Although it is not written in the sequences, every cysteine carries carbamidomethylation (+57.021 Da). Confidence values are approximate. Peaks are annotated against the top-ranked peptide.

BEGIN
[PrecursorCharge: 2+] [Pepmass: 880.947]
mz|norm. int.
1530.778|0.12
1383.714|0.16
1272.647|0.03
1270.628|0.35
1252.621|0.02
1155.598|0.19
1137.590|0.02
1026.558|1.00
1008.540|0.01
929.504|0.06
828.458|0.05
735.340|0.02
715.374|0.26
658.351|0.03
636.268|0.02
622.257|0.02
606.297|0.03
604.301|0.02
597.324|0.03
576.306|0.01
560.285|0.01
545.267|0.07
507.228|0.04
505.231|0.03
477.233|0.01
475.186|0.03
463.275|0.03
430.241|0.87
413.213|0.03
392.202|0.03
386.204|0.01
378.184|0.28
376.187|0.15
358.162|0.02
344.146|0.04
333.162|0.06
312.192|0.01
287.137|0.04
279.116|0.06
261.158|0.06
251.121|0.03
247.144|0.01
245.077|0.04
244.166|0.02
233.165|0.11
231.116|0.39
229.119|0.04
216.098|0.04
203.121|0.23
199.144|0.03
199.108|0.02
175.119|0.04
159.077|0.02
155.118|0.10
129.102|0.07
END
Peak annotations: 175.119 y1, 430.241 y4, 545.267 y5, 658.351 y6, 715.374 y7, 828.458 y8, 929.504 y9, 1026.558 y10, 1155.598 y11, 1270.628 y12, 1383.714 y13, 1530.778 y14, 231.116 b2, 378.184 b3, 606.297 b5, 735.340 b6, 413.213 y4-NH3, 1008.540 y10-H2O, 1137.590 y11-H2O, 1252.621 y12-H2O, 203.121 a2, 159.077 int. AS, 199.108 int. PT, 229.119 int. LD, 233.165 int. FL-CO, 245.077 int. DE, 251.121 int. MF-CO, 261.158 int. FL, 279.116 int. MF, 312.192 int. PTL, 358.162 int. LDE, 376.187 int. FLD, 392.202 int. MFL, 505.231 int. FLDE, 507.228 int. MFLD, 597.324 int. PTLGLD
Best candidate: VMFLDEPTLGLDPASR (prob. 0.99)
Modified residues: none; Matched intensity: 89%; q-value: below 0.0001; Protein match: ABC efflux transporter, ATP-binding protein, Drug Exporter-1 (DrugE1) Family (NVIE_025090, A0A060HMQ6); Location: 154-169; Species: Nitrososphaera viennensis; Measured neutral mass: 1759.879 Da

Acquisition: Organism: Nitrososphaera viennensis EN76. Recorded for this sample: strain: EN76; material: cells; treatment: copper limitation (TETA chelator); time: 13 days; extract: TRIzol protein extract. Digestion protease: trypsin. Spectra were acquired on Q Exactive Plus. Fragment m/z values are singly charged equivalents where a charge could be assigned, and as recorded otherwise.